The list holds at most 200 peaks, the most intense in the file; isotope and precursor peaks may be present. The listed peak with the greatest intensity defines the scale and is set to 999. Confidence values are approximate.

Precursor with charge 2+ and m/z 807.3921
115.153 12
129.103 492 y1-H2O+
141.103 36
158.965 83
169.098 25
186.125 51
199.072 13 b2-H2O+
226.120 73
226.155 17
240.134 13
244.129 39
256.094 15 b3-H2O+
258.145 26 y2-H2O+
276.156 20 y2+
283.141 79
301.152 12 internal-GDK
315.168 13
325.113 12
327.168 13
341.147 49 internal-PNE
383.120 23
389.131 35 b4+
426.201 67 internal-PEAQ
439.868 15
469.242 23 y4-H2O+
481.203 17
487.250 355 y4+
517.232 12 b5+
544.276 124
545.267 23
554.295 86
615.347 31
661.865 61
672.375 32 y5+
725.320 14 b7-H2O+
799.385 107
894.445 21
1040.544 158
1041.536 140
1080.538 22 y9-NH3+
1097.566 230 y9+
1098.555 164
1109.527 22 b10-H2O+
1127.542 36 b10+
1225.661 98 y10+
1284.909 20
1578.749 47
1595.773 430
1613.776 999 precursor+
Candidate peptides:
1. ESGDKPEAQK(cam)PNEK 30%
2. ESGDKPE(cam)AQKPNEK 5%
Neutral mass: 1612.770 Da

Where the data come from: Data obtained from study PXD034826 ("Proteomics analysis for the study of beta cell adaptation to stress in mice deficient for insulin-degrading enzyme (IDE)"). Source species: Mus musculus. The sample: strain: NOD; material: pancreatic islets. Digestion: trypsin. The mass spectrometer was timsTOF. Peaks come from MaxQuant's processed lists, in which most multiply charged fragments are given as 1+.